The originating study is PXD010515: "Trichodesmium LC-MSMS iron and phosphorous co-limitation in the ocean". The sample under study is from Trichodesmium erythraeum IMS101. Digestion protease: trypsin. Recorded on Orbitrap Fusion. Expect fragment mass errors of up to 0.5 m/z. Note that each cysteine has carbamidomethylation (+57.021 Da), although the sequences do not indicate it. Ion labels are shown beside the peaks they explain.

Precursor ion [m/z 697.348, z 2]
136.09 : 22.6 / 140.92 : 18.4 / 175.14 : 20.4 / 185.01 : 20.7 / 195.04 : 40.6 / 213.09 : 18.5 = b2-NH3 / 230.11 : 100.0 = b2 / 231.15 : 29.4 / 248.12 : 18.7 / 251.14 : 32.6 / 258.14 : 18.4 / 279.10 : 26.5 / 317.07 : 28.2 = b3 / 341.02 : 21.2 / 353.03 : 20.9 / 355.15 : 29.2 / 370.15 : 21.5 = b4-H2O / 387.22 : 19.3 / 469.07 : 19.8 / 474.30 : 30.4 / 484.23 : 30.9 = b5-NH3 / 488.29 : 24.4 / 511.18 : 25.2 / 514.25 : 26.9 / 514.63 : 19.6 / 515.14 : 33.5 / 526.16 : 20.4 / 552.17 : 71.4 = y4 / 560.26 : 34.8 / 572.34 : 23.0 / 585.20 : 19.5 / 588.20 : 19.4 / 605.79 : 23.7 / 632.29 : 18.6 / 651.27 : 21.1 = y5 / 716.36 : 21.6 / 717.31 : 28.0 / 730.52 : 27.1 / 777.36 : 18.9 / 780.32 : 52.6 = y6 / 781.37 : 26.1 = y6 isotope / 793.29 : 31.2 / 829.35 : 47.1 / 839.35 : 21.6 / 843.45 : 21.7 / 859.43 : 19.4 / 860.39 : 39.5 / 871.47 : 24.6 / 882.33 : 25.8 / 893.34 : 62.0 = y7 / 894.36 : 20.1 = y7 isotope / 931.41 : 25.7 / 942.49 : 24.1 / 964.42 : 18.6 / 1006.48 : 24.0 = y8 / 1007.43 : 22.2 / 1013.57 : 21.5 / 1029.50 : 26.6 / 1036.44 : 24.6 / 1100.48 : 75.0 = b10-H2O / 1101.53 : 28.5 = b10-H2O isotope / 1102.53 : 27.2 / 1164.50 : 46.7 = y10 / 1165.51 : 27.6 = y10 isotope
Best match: TQSALLEVM[+15.9949]EEK
Estimated confidence: very strong, 99%
Modifications: oxidation on M9 | Matched intensity: 35% | From protein: ATPase associated with various cellular activities, AAA_3 (Tery_1862, Q114F6) | Location: 112-123 | Species: Trichodesmium erythraeum | Measured neutral mass: 1392.681 Da | Stretches of unproven order: T1-Q2, M9-K12